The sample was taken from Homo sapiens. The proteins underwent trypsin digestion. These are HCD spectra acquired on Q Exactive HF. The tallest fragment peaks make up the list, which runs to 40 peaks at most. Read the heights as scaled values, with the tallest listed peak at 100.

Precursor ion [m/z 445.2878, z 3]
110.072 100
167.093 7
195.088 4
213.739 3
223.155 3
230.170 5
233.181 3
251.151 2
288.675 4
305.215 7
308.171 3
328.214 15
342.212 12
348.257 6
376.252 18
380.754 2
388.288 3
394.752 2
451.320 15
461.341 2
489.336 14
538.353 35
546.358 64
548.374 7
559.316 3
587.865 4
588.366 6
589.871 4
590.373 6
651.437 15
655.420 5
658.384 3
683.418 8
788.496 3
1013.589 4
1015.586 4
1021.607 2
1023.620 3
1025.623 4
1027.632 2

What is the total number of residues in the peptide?
Peptide length = 7 residues.

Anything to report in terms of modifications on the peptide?
Yes, record a TMTpro tag on the N-terminus and a TMTpro tag on K7.

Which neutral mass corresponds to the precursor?
1332.842 Da [(m/z − 1.00728) × 3].

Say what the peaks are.
451.320: y1 +K[TMTpro] | 538.353: y2 +S | 651.437: y3 +L | 788.496: y4 +H | 394.752: y4++ | 376.252: b1 +[TMTpro]-A | 489.336: b2 +I | 546.358: b3 +G | 683.418: b4 +H | 342.212: b4++ | 348.257: a1 | 461.341: a2 | 655.420: a4 | 167.093: int. GH-CO | 195.088: int. GH | 223.155: int. HL-CO | 251.151: int. HL | 308.171: int. IGH | 110.072: immonium H | 305.215: whole tag

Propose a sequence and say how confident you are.
[TMTpro]-AIGHLSK[TMTpro], 0.99

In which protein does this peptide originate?
Elongator complex protein 1 (ELP1, O95163), residues 946 to 952.